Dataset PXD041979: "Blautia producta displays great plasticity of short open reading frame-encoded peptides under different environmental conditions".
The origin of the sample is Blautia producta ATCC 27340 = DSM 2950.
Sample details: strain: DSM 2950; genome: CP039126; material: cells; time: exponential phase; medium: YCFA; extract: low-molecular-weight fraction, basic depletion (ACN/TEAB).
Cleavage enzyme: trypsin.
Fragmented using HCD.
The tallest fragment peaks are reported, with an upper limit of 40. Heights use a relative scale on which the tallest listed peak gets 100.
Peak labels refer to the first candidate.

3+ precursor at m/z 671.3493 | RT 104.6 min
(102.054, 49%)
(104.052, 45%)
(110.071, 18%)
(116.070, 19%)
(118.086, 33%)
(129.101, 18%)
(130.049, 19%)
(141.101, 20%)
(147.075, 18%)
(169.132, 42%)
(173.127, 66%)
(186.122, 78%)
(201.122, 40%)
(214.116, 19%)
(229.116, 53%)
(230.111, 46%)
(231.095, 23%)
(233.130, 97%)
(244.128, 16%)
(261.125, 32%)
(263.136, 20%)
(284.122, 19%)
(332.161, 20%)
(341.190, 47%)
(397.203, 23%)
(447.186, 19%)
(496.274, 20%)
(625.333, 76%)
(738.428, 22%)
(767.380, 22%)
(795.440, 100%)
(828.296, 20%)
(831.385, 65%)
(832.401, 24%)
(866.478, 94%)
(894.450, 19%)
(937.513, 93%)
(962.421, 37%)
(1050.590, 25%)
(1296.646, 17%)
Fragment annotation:
104.052,immonium M
110.071,immonium H
129.101,y1-H2O
186.122,y2-H2O
201.122,DL-CO internal
229.116,DL internal
233.130,a2
261.125,b2
332.161,b3
341.190,y3
447.186,b4
496.274,b5-CH4SO
625.333,y6
738.428,y7
795.440,y8
831.385,b8
866.478,y9
937.513,y10
962.421,b9
1050.590,y11
1296.646,y13
Proposed peptide: M[Oxidation]IADLGVDMLAAGIGNIHGK
Posterior probability: 99%
Modified residues: oxidation on M1 | Error: +1.5 ppm | Matched intensity: 66% | Bonds covered: 12 of 19 | Protein: Fructose-bisphosphate aldolase (fba_4, A0ABZ0U9V9) | Organism: Blautia producta | Precursor neutral mass: 2011.026 Da | Order not fixed by the main ion series: M1-I2, L5-V7, G15-I17, H18-K20